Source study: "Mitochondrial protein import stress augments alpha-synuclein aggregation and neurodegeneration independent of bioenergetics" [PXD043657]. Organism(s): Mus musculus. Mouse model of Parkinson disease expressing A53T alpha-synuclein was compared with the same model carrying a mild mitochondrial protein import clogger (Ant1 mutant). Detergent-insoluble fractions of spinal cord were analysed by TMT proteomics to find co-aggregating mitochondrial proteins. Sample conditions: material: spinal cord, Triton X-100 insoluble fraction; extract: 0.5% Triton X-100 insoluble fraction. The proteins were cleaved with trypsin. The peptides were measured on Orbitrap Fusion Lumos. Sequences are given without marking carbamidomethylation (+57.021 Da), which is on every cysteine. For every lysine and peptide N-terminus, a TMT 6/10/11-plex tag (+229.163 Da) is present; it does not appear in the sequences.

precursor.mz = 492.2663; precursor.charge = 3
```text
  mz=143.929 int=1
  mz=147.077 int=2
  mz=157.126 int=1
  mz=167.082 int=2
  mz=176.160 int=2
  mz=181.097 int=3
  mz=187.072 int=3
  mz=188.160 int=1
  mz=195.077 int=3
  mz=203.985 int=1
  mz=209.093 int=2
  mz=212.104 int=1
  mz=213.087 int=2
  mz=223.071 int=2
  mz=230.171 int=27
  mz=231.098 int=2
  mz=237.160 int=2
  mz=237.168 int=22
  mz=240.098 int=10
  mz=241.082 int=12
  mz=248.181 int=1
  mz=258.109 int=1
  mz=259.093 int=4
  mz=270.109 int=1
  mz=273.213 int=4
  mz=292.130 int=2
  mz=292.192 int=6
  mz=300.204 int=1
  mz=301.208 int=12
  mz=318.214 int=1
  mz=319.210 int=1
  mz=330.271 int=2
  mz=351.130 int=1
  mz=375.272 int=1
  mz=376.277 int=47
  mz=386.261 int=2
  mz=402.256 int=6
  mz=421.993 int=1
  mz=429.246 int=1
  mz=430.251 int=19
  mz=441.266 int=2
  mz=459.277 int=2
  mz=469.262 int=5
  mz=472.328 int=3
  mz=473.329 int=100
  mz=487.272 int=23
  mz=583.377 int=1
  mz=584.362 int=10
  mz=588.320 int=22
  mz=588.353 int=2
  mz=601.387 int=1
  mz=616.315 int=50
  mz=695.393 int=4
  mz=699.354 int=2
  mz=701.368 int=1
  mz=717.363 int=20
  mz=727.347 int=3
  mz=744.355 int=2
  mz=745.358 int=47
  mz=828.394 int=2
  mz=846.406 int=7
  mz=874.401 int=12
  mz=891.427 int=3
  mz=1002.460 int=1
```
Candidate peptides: {"AEGEEEQPK": "secure, 99%"}
Modified residues: only the fixed ones; Chemical formula: C57[13C]8H105N13[15N]2O23; Monoisotopic mass: 1473.7717 Da; Bond coverage: 8 of 8; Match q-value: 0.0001; Organism: Mus musculus
Fragment matches: 187.07 -> internal EG; 230.17 -> tag ion; 231.10 -> internal EE-CO; 237.17 -> y2++; 240.10 -> internal EQ-H2O; 241.08 -> internal EE-H2O; 258.11 -> internal EQ; 259.09 -> internal EE; 273.21 -> a1; 301.21 -> b1; 376.28 -> y1; 402.26 -> a2; 430.25 -> b2; 459.28 -> a3; 469.26 -> b3-H2O; 473.33 -> y2; 487.27 -> b3; 583.38 -> y3-H2O; 584.36 -> y3-NH3; 588.32 -> a4; 601.39 -> y3; 616.32 -> b4; 717.36 -> a5; 727.35 -> b5-H2O; 745.36 -> b5; 846.41 -> a6; 874.40 -> b6; 1002.46 -> b7